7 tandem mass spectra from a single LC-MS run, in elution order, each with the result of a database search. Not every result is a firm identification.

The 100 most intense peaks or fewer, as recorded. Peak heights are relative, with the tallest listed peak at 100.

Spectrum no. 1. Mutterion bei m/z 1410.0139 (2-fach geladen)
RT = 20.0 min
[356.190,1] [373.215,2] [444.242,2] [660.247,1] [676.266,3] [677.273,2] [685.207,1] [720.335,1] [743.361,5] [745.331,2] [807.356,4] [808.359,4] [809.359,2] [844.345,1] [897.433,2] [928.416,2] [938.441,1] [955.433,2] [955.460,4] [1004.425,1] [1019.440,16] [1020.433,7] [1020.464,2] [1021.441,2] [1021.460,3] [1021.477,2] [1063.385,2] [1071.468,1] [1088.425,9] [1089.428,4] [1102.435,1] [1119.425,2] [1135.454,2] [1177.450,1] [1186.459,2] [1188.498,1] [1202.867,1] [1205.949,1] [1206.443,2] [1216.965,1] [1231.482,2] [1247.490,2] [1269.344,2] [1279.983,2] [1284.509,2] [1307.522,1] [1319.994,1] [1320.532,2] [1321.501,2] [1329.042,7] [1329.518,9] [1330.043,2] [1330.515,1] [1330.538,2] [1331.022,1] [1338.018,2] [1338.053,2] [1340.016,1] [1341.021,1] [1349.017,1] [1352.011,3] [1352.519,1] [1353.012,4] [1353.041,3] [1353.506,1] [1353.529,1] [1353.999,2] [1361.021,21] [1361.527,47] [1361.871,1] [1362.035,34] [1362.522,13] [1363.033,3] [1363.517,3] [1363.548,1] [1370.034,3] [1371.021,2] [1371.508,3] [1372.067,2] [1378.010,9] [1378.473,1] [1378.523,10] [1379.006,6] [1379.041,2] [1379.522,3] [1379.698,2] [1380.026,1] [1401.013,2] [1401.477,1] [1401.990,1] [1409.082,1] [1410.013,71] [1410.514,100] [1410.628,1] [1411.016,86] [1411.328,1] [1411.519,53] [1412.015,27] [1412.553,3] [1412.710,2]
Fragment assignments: 356.190 (y3-NH3), 373.215 (y3), 676.266 (b5), 677.273 (b5 13C), 720.335 (y6), 743.361 (y7-CH4SO), 807.356 (y7), 808.359 (y7 13C), 809.359 (y7 13C2), 844.345 (b7), 1019.440 (y9), 1063.385 (y19-H2O^2), 1088.425 (b9), 1089.428 (b9 13C), 1205.949 (y21-H2O^2), 1206.443 (y21-H2O^2 13C), 1329.518 (b12-H3PO4), 1330.515 (b12-H3PO4 13C), 1361.021 (parent-H3PO4^2), 1361.527 (parent-H3PO4^2 13C), 1362.035 (parent-H3PO4^2 13C2), 1378.010 (parent-CH4SO^2), 1378.523 (parent-CH4SO^2 13C), 1401.013 (parent-H2O^2), 1401.477 (parent-NH3^2), 1410.013 (parent^2), 1410.514 (parent^2 13C), 1411.016 (parent^2 13C2), 1411.519 (parent^2 13C3)
Proposed peptides:
* TC(cam)EERPAEDGS(ph)DEEDPDSM(ox)EAPTR (90%)

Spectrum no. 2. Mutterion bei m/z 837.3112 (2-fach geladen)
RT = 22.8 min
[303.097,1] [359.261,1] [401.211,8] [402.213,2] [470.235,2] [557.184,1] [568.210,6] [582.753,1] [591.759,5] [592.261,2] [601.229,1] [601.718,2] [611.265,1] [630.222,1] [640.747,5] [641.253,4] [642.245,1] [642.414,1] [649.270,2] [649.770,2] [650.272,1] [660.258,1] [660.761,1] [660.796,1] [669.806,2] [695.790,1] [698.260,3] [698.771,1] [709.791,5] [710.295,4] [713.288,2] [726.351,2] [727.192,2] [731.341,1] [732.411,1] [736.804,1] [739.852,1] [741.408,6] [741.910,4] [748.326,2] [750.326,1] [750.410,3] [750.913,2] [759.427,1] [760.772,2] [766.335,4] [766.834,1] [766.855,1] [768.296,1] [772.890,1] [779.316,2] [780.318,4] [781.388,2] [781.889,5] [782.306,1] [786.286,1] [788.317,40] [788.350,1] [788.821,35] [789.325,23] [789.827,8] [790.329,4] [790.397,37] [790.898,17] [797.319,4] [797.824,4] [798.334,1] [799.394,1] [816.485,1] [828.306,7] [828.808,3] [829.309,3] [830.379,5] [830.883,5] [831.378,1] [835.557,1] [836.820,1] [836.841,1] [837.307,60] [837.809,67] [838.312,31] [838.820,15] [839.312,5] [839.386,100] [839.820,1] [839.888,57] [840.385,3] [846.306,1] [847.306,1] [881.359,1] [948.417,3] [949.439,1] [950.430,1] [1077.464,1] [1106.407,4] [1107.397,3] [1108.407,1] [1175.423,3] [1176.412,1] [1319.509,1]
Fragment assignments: 401.211 (y3), 402.213 (y3 13C), 470.235 (y4-H3PO4), 557.184 (b4), 568.210 (y4), 591.759 (y9-H3PO4^2), 592.261 (y9-H3PO4^2 13C), 640.747 (y9^2), 641.253 (y9^2 13C), 649.270 (y10-H3PO4^2), 649.770 (y10-H3PO4^2 13C), 650.272 (y10-H3PO4^2 13C2), 698.260 (y10^2), 713.288 (b5), 748.326 (y6-H3PO4), 788.317 (parent-H3PO4^2), 788.821 (parent-H3PO4^2 13C), 789.325 (parent-H3PO4^2 13C2), 789.827 (parent-H3PO4^2 13C3), 828.306 (b6), 829.309 (b6 13C), 837.307 (parent^2), 837.809 (parent^2 13C), 838.312 (parent^2 13C2), 838.820 (parent^2 13C3), 846.306 (y6), 847.306 (y6 13C), 1106.407 (b8), 1175.423 (b9-H3PO4)
Proposed peptides:
* YDDYRDYDS(ph)PER (99%)

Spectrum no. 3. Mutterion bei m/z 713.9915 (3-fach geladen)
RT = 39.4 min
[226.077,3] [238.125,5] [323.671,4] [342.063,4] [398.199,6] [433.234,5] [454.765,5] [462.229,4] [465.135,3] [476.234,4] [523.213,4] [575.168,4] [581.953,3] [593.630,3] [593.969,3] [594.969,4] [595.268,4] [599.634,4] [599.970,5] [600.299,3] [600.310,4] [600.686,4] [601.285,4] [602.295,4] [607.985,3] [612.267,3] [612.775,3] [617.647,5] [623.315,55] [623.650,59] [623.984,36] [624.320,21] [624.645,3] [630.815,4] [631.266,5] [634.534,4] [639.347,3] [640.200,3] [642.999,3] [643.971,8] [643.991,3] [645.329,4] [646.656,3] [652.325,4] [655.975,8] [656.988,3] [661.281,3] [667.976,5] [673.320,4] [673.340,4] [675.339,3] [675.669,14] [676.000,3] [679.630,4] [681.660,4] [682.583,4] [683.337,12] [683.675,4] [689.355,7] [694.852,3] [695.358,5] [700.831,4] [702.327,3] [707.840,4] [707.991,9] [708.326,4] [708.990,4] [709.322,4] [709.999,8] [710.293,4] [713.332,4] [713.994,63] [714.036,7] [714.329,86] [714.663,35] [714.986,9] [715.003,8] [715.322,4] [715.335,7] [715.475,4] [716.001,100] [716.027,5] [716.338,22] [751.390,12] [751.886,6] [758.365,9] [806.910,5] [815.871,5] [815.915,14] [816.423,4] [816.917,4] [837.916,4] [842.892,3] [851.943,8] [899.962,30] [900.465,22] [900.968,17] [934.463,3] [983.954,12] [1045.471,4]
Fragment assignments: 342.063 (b3), 433.234 (y4), 600.310 (y16^3), 612.267 (b11^2), 612.775 (b11^2 13C), 655.975 (y17^3), 689.355 (y6), 694.852 (y12^2), 695.358 (y12^2 13C), 707.991 (parent-H2O^3), 708.326 (parent-H2O^3 13C), 713.994 (parent^3), 714.329 (parent^3 13C), 714.663 (parent^3 13C2), 715.003 (parent^3 13C3), 751.390 (y13^2), 751.886 (y13^2 13C), 806.910 (y14-H2O^2), 815.915 (y14^2), 816.423 (y14^2 13C), 816.917 (y14^2 13C2), 899.962 (y16^2), 900.465 (y16^2 13C), 900.968 (y16^2 13C2), 934.463 (y17-H3PO4^2)
Proposed peptides:
* SSS(ph)PAELDLKDDLQQTQGK (80%)
* S(ph)SSPAELDLKDDLQQTQGK (10%)
* SS(ph)SPAELDLKDDLQQTQGK (5%)
These differ only in where the modification sits.

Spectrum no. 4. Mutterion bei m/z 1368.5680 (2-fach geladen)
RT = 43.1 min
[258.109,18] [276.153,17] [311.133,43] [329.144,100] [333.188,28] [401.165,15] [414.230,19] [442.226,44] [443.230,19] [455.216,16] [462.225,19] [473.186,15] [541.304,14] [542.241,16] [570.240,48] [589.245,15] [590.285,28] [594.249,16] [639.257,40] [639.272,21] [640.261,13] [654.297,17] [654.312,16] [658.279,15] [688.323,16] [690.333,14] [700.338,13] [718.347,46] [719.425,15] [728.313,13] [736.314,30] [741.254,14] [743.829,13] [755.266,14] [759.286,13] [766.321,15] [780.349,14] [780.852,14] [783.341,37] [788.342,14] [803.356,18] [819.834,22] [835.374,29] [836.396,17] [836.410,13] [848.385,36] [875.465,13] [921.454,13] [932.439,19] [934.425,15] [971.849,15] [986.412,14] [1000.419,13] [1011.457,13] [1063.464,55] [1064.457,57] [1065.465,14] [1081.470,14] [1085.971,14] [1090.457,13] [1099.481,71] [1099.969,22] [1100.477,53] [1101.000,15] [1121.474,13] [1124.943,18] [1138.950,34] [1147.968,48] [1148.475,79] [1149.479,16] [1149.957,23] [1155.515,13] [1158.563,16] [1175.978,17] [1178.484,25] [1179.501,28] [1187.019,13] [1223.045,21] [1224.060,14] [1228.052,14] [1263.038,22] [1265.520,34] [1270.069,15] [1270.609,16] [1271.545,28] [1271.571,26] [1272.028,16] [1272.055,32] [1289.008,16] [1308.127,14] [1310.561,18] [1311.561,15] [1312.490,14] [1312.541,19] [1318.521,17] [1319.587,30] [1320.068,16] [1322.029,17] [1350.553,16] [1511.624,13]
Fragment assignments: 258.109 (b2), 311.133 (b3-H2O), 329.144 (b3), 333.188 (y3), 442.226 (b4), 443.230 (b4 13C), 455.216 (int. PDLE), 462.225 (y4), 473.186 (int. DLED), 570.240 (int. PDLED), 590.285 (y5), 654.312 (b6), 700.338 (y6-H2O), 718.347 (y6), 1011.457 (b9), 1063.464 (y9), 1090.457 (y19-H2O^2), 1138.950 (y20-H2O^2), 1147.968 (y20^2), 1148.475 (y20^2 13C), 1155.515 (y21-H3PO4^2), 1178.484 (b10), 1265.520 (y11), 1319.587 (parent-H3PO4^2)
Proposed peptides:
* QEAIPDLEDS(ph)PPVSDSEEQQESAR (65%)
* QEAIPDLEDSPPVS(ph)DSEEQQESAR (30%)
These differ only in where the modification sits.

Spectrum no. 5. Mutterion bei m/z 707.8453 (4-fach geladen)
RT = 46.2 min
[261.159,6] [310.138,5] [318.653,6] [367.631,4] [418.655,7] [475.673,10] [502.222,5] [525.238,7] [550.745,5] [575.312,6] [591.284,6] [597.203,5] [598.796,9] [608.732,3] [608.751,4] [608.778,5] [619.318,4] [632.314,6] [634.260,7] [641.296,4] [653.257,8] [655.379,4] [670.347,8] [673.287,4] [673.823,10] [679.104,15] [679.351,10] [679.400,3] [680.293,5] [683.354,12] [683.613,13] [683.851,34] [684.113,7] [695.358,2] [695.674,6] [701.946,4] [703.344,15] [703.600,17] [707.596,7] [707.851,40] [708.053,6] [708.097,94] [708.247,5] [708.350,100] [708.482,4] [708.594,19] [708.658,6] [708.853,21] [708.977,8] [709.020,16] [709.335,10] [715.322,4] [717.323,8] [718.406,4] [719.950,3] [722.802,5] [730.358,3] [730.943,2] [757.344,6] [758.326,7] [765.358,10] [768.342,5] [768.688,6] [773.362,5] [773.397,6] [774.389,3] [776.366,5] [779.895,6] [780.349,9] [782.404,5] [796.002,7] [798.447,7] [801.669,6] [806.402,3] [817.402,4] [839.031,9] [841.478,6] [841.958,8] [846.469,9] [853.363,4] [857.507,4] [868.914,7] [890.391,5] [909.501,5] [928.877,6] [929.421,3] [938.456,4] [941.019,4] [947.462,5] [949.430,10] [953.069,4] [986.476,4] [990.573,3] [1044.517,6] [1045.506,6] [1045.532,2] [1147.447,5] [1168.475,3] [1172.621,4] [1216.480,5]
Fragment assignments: 261.159 (y2), 367.631 (b6^2), 502.222 (y4-NH3), 525.238 (b10-H3PO4^2), 597.203 (b5), 608.732 (b11-H2O^2), 632.314 (y5), 673.823 (b13-H3PO4^2), 683.354 (parent-H3PO4^4), 703.344 (parent-H2O^4), 703.600 (parent-NH3^4), 707.851 (parent^4), 708.097 (parent^4 13C), 708.350 (parent^4 13C2), 708.594 (parent^4 13C3), 722.802 (b13^2), 730.358 (b14-H3PO4^2), 779.895 (b15-H3PO4^2), 841.478 (y15^2), 947.462 (y8), 1044.517 (y9), 1147.447 (b10), 1172.621 (y10), 1216.480 (b11-H2O)
Proposed peptides:
* RTGS(ph)DHTNPTSPLLVKPSDLLEENK (50%)
* RT(ph)GSDHTNPTSPLLVKPSDLLEENK (25%)
* RTGSDHT(ph)NPTSPLLVKPSDLLEENK (15%)
These differ only in where the modification sits.

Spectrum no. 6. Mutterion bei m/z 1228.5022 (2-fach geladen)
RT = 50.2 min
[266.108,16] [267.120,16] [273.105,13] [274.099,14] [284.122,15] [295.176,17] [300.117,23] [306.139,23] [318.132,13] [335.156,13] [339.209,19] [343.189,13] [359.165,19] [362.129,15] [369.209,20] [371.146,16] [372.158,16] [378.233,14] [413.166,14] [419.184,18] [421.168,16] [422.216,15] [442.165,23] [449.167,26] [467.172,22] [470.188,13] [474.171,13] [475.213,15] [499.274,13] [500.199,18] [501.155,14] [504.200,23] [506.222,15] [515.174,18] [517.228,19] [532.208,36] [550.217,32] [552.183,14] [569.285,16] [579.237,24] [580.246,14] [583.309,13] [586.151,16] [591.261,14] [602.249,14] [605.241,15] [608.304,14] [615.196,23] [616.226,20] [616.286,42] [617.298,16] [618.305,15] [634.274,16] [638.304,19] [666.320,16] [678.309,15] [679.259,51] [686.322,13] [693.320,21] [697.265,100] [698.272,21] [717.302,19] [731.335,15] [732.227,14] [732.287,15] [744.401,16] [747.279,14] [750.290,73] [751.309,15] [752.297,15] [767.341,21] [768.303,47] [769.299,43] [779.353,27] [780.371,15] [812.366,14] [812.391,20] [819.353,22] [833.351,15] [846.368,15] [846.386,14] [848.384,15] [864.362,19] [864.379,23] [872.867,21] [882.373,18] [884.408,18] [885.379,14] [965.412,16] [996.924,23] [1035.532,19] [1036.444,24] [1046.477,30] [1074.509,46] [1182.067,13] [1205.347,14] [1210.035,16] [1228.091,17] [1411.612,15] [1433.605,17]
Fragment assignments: 362.129 (b3-H2O), 421.168 (int. EQY), 449.167 (b4-H2O), 467.172 (b4), 501.155 (y4), 517.228 (y5-H3PO4), 550.217 (b5-H2O), 615.196 (y5), 616.286 (y6-H3PO4), 679.259 (b6-H2O), 697.265 (b6), 698.272 (b6 13C), 750.290 (b7-H2O), 768.303 (b7), 779.353 (y7-H3PO4), 1036.444 (y9-H3PO4), 1433.605 (b14-H2O)
Proposed peptides:
* DTYSTEAPLGEGTEQYVNS(ph)ISD (75%)
* DTYSTEAPLGEGTEQYVNSIS(ph)D (15%)
These differ only in where the modification sits.

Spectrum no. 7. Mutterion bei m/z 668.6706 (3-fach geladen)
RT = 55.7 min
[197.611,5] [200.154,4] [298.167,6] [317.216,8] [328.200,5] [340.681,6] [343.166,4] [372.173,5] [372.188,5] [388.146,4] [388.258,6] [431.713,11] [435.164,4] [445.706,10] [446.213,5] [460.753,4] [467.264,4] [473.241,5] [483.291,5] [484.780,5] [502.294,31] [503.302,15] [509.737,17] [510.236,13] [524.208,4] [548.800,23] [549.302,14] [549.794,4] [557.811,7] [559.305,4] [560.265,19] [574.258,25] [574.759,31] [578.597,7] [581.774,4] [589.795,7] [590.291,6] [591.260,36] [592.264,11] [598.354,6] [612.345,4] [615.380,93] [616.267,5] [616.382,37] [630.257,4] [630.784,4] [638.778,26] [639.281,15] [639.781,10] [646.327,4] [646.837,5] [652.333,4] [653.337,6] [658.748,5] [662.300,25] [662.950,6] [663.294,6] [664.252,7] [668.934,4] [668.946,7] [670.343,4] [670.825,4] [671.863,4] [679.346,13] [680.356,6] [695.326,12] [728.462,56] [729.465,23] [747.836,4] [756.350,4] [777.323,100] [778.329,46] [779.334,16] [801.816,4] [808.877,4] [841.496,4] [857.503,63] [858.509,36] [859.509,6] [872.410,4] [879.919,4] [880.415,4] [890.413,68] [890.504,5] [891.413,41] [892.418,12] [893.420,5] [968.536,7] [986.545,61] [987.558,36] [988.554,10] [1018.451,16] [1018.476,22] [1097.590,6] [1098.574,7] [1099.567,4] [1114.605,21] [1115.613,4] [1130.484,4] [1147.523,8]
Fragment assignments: 197.611 (b4-H3PO4^2), 200.154 (a2), 317.216 (y3), 372.173 (int. EEI), 388.258 (y4), 435.164 (int. AS(ph)PV), 445.706 (b8^2), 460.753 (b9-H3PO4^2), 484.780 (y9-H2O^2), 502.294 (y5), 503.302 (y5 13C), 509.737 (b9^2), 510.236 (b9^2 13C), 548.800 (y10-H2O^2), 549.302 (y10-H2O^2 13C), 557.811 (y10^2), 574.258 (b10^2), 574.759 (b10^2 13C), 589.795 (b11-H3PO4^2), 590.291 (b11-H3PO4^2 13C), 591.260 (b5), 592.264 (b5 13C), 598.354 (y6-NH3), 615.380 (y6), 616.382 (y6 13C), 630.257 (b11-NH3^2), 638.778 (b11^2), 639.281 (b11^2 13C), 639.781 (b11^2 13C2), 646.327 (b12-H3PO4^2), 662.300 (b6), 671.863 (y12^2), 679.346 (b7-H3PO4), 695.326 (b12^2), 728.462 (y7), 729.465 (y7 13C), 777.323 (b7), 778.329 (b7 13C), 779.334 (b7 13C2), 808.877 (b14^2), 857.503 (y8), 858.509 (y8 13C), 859.509 (y8 13C2), 872.410 (b8-H2O), 879.919 (b16^2), 880.415 (y16-NH3^2), 890.413 (b8), 891.413 (b8 13C), 892.418 (b8 13C2), 893.420 (b8 13C3), 968.536 (y9-H2O), 986.545 (y9), 987.558 (y9 13C), 988.554 (y9 13C2), 1018.476 (b9), 1097.590 (y10-NH3), 1114.605 (y10), 1115.613 (y10 13C), 1130.484 (b10-NH3), 1147.523 (b10)
Proposed peptides:
* RAS(ph)PVADIQEEILNAAVK (99%)

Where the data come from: Organism of origin: Homo sapiens. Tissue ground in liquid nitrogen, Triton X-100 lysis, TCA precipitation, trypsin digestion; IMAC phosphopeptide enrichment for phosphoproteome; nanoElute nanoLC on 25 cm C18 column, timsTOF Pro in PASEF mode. Protease used: trypsin.